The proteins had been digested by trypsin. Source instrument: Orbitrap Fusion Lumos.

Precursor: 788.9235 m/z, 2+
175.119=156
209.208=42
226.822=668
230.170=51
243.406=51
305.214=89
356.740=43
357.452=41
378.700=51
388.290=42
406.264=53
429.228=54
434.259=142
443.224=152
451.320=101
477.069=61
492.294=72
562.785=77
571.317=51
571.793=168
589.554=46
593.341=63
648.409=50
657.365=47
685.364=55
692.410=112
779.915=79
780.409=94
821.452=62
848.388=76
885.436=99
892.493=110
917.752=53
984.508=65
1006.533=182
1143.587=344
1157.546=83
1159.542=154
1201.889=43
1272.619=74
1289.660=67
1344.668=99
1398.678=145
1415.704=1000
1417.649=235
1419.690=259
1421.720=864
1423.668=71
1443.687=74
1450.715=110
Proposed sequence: [TMTpro]-EHNAEVTGFIR
Assignment confidence: firm
Not ruled out: none
Calculated mass: 1575.8330 Da
Error: -0.3 ppm
Explained intensity: 34%
Backbone bonds with an ion: 9 of 10
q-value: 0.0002
Order not shown by the fragments: F9-I10
What each peak is:
- y1, 175.119
- tag ion, 305.214
- a1, 406.264
- b1, 434.259
- b5^2+, 443.224
- y4, 492.294
- b8-18^2+, 562.785
- b2, 571.317
- b8^2+, 571.793
- y5, 593.341
- a3, 657.365
- b3, 685.364
- y6, 692.410
- precursor-18^2+, 779.915
- precursor-17^2+, 780.409
- y7, 821.452
- b5, 885.436
- y8, 892.493
- b6, 984.508
- y9, 1006.533
- y10, 1143.587
- b9-17, 1272.619